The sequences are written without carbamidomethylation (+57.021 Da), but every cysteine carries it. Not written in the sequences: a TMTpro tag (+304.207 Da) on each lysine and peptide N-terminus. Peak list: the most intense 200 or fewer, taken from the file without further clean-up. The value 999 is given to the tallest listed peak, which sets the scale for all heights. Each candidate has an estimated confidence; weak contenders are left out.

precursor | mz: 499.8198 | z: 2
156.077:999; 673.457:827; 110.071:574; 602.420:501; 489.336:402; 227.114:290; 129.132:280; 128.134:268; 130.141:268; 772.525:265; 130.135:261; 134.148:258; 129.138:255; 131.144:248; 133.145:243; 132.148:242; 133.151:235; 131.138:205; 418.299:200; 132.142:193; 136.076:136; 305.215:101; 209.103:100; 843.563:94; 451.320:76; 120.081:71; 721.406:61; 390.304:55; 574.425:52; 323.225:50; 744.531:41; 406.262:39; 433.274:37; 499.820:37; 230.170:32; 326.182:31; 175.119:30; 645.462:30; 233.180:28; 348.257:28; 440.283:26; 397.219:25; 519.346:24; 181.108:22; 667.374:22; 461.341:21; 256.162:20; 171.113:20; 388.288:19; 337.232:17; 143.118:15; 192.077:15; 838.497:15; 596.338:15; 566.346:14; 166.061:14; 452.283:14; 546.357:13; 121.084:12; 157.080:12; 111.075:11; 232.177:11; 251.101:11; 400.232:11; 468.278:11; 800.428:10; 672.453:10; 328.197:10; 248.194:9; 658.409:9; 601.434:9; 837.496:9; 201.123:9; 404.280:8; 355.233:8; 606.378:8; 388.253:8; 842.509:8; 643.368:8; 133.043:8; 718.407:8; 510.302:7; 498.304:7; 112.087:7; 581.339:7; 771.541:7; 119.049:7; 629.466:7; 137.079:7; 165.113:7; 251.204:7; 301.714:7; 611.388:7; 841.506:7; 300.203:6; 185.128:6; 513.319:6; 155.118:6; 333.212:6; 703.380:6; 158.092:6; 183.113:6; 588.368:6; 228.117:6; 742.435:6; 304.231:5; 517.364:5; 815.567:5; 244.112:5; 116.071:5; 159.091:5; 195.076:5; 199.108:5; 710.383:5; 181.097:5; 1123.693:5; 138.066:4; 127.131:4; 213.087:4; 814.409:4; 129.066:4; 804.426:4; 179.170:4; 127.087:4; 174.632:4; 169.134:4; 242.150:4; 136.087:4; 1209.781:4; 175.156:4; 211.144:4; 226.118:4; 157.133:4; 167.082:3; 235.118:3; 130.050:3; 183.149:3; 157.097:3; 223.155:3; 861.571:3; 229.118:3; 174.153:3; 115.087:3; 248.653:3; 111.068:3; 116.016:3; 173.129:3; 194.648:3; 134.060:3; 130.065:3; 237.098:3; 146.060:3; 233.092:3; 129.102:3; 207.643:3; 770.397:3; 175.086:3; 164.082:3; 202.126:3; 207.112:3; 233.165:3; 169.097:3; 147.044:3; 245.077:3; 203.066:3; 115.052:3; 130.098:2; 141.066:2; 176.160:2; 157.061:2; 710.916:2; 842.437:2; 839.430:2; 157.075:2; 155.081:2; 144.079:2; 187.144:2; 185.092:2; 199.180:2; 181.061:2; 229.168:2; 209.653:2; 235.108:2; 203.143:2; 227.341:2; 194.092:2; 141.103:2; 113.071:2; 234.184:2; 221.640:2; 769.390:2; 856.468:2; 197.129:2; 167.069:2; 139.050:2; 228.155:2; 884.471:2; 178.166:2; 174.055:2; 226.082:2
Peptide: LAIAVAH (99%)
PTMs: only the fixed ones
Molecular formula: C40[13C]7H80N10[15N]2O11
Calculated mass: 997.6245 Da
Observed mass: 997.625 Da
Specificity: one end was not made by the enzyme
Residues the ladder does not order: none
Peak annotations:
m/z 156.077: y1
m/z 227.114: y2
m/z 326.182: y3
m/z 397.219: y4
m/z 510.302: y5
m/z 581.339: y6
m/z 418.299: b1
m/z 489.336: b2
m/z 602.420: b3
m/z 673.457: b4
m/z 772.525: b5
m/z 843.563: b6
m/z 138.066: y1-H2O
m/z 209.103: y2-H2O
m/z 390.304: a1
m/z 461.341: a2
m/z 574.425: a3
m/z 645.462: a4
m/z 744.531: a5
m/z 815.567: a6
m/z 499.820: precursor²⁺
m/z 143.118: AV-CO internal
m/z 157.133: AI-CO internal
m/z 171.113: AV internal
m/z 185.128: AI internal
m/z 242.150: AVA internal
m/z 355.233: AIAV internal
m/z 110.071: H immonium
m/z 305.215: tag ion
m/z 127.131: reporter ion
m/z 128.134: reporter ion
m/z 129.132: reporter ion
m/z 129.138: reporter ion
m/z 130.135: reporter ion
m/z 130.141: reporter ion
m/z 131.138: reporter ion
m/z 131.144: reporter ion
m/z 132.142: reporter ion
m/z 132.148: reporter ion
m/z 133.145: reporter ion
m/z 133.151: reporter ion
m/z 134.148: reporter ion
m/z 111.075: H immonium iso1
m/z 157.080: y1 iso1
m/z 228.117: y2 iso1

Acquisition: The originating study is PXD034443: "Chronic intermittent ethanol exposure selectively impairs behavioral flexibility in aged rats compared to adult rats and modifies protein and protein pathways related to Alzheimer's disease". Biological source: Rattus norvegicus. Sample details: material: hippocampus; time: aged (70 weeks old at start); tmt mix: ethanol gavage and water gavage rats; fraction: 10. Proteins were cut into peptides with trypsin. These spectra were measured on Q Exactive HF.